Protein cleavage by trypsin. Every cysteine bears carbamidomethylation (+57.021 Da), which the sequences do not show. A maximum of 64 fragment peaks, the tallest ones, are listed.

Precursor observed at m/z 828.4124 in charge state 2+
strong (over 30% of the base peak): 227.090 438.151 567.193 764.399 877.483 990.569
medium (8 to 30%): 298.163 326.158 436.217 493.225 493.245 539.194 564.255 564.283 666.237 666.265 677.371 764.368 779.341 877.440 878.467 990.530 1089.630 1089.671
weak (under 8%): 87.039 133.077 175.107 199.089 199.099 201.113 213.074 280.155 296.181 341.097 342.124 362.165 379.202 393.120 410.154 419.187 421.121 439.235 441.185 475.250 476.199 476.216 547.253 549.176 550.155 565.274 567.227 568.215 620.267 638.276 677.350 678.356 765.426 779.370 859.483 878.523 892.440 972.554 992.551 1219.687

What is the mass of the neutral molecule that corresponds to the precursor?
Applying (m/z − 1.00728) × 2 yields 1654.810 Da.

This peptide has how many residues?
16 amino acid residues.

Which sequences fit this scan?
[Gln->pyro-Glu]-QNDPEVILSLAGGGFR
How sure: 0.99

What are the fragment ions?
379.202,y3
438.151,b4
476.216,y5-NH3
493.245,y5
547.253,y6-NH3
564.283,y6
567.193,b5
638.276,a6
666.265,b6
677.371,y7
764.399,y8
779.370,b7
859.483,y9-H2O
877.483,y9
892.440,b8
972.554,y10-H2O
990.569,y10
1089.630,y11

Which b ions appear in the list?
b4, b5, b6, b7 and b8.

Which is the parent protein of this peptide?
prephenate dehydrogenase (EC547_06080, A0AB37UY82, Helicobacter pylori), residues 196 to 211 (other genes whose proteins hold it: 3).

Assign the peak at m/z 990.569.
The signal at m/z 990.569 is annotated y10: the last 10 residues (ILSLAGGGFR), charge 1+.

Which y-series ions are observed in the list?
y3, y5, y6, y7, y8, y9, y10 and y11.